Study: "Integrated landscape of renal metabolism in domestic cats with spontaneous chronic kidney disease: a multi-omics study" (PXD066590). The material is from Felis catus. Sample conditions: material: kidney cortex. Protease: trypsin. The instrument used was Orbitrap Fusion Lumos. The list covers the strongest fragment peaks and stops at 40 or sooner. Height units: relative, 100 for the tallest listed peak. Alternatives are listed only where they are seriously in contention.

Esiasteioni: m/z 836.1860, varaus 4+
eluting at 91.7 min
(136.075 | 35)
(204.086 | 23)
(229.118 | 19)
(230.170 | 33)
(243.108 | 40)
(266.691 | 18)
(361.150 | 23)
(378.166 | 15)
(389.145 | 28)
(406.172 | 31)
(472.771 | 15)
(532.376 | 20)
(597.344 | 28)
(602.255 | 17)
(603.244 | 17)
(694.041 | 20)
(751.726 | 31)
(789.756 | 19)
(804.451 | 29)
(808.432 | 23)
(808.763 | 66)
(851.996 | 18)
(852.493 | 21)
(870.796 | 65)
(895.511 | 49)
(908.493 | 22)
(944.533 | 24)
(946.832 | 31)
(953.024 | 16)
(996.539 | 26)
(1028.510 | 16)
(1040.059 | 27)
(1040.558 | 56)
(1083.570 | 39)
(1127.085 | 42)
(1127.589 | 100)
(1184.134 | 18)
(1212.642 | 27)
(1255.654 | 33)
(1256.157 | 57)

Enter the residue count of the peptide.
A total of 27 residues.

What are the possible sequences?
  QNYVDLVSGLSSSSDSSSQVK[TMT6plex]PEADRK[TMT6plex] [0.99]

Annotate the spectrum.
y2 +RK[TMT6plex] (532.38) | y2++ (266.69) | y6 (944.53) | y6++ (472.77) | y11++ (852.00) | y12++ +S (895.51) | y12+++ (597.34) | y13++ +D (953.02) | y14++ +S (996.54) | y15++ +S (1040.06) | y16++ +S (1083.57) | y17++ +S (1127.09) | y17+++ (751.73) | y19+++ +GL (808.43) | y20++ +S (1255.65) | b2 +QN (243.11) | b3 +Y (406.17) | b3-NH3 (389.15) | b5-H2O (602.26) | b5-NH3 (603.24) | DL internal (229.12) | YVD internal (378.17) | imm. Y (136.08) | intact tag (230.17) | y19+++ isotope (808.76) | y11++ isotope (852.49) | y15++ isotope (1040.56) | y17++ isotope (1127.59) | y20++ isotope (1256.16)